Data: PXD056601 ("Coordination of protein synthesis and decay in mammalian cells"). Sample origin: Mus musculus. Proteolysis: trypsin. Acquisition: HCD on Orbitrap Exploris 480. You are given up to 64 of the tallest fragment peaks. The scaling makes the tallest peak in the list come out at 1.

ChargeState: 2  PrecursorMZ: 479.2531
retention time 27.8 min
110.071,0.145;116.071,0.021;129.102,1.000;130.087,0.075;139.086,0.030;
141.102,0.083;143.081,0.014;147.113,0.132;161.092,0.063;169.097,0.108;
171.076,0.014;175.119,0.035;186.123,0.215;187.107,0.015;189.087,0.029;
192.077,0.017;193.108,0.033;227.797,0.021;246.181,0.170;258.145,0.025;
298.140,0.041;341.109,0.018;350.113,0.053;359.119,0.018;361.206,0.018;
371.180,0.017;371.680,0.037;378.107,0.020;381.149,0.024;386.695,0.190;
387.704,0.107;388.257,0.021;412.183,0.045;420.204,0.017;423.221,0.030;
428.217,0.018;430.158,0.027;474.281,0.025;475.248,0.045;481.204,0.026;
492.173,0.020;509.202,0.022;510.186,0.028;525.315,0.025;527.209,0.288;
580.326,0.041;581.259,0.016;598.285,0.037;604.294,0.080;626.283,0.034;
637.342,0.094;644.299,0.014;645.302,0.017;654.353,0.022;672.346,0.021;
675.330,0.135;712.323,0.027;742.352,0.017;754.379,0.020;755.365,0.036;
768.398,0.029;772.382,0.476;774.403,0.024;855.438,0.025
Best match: GKPAENDVK (confident, 99%)
Modifications: none
Elemental formula: C40H68N12O15
Theoretical neutral mass: 956.4927 Da
Precursor mass error: -1.1 ppm
Intensity explained: 68%
Backbone bonds with an ion: 7 of 8
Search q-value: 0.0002
Protein match: Ubiquitin-like domain-containing CTD phosphatase 1 (Ublcp1, Q8BGR9)
Position in protein: 52-60
Observed mass: 956.492 Da
Matched peaks: 129.102 y_1-H2O; 130.087 y_1-NH3; 147.113 y_1; 169.097 b_2-NH3; 186.123 b_2; 246.181 y_2; 298.140 int(PAE); 341.109 int(END-H2O); 359.119 int(END); 361.206 y_3; 386.695 y_7^2+; 412.183 int(PAEN); 430.158 int(AEND); 475.248 y_4; 527.209 int(PAEND); 604.294 y_5; 675.330 y_6; 712.323 b_7; 754.379 y_7-H2O; 772.382 y_7